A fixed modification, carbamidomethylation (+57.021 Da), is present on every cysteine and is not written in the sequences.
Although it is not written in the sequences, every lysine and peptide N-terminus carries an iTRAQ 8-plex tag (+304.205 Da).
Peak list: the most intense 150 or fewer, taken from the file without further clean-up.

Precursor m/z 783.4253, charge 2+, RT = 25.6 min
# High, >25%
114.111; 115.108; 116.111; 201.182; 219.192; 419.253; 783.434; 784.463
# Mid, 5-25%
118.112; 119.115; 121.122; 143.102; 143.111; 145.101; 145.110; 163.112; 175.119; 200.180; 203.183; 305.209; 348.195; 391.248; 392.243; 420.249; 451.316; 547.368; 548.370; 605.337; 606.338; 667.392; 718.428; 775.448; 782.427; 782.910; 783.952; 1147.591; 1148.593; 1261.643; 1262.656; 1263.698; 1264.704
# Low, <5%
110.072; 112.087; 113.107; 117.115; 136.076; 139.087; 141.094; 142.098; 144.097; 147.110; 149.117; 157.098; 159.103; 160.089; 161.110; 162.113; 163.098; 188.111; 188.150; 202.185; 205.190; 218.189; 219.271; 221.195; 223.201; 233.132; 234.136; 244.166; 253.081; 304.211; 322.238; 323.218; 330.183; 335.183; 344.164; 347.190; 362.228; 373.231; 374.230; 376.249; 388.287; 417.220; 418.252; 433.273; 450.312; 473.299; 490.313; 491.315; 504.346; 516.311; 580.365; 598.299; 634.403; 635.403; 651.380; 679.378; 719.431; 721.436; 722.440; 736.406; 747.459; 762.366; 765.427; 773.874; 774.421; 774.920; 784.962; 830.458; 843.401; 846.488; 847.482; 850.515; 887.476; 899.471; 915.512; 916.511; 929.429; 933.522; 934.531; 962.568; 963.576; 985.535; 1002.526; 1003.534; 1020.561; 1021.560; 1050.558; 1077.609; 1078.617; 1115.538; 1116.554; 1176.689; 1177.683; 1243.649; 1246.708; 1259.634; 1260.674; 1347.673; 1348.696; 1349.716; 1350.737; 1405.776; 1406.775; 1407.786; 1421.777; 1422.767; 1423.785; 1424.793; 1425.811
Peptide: NPYGYSEK
Probability correct: 0.99
Modifications: only the fixed ones
Molecular formula: C57[13C]14H108N16[15N]2O21
Monoisotopic mass: 1564.8347 Da
Share of listed intensity explained: 40%
Order not fixed by the main ion series: none
Assignments: {"451.316": "y_1", "580.365": "y_2", "667.392": "y_3", "830.458": "y_4", "887.476": "y_5", "1050.558": "y_6", "1147.591": "y_7", "419.253": "b_1", "516.311": "b_2", "679.378": "b_3", "736.406": "b_4", "899.471": "b_5", "1115.538": "b_7", "651.380": "a_3", "774.421": "p-H2O²⁺", "774.920": "p-NH3²⁺", "136.076": "immonium Y", "113.107": "reporter", "114.111": "reporter", "115.108": "reporter", "116.111": "reporter", "117.115": "reporter", "118.112": "reporter", "119.115": "reporter", "121.122": "reporter", "1148.593": "y_7 iso1"}

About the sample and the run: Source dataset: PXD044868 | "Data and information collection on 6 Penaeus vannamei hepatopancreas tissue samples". Taxon: Penaeus vannamei. Shrimp (Penaeus vannamei) were injected with dsRNA against interferon regulatory factor (PvIRF) or control EGFP dsRNA, then infected with white spot syndrome virus 12 h later. Hepatopancreas was collected 12 h after infection, pooled into three subgroups per group, and profiled by iTRAQ quantitative proteomics. Peptides were generated by digestion with trypsin. Spectra from Q Exactive HF.